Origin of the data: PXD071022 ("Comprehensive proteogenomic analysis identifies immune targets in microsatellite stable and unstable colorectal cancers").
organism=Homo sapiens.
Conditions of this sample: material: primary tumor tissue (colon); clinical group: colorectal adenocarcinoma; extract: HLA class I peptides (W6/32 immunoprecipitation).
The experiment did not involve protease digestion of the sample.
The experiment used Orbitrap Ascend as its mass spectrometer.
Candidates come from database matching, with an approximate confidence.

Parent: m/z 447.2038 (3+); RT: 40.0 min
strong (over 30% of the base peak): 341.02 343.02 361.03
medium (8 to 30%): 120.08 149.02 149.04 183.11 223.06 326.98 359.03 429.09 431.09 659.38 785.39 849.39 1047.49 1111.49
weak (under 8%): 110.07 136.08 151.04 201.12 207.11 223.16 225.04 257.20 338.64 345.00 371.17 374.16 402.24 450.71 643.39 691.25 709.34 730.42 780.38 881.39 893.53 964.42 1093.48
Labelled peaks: y6 (849.39) | y7 +D (964.42) | y8 +F (1111.49) | y8+++ (371.17) | y6-CH4SO (785.39) | y8-CH4SO (1047.49) | y8-H2O (1093.48) | a2 (201.12) | imm(H) (110.07) | imm(F) (120.08)
Likeliest peptide: EVFDHMM[Oxidation]KRM (45%) or EVFDHM[Oxidation]MKRM (45%)
The peaks do not settle the modification site.
Neutral mass: 1338.590 Da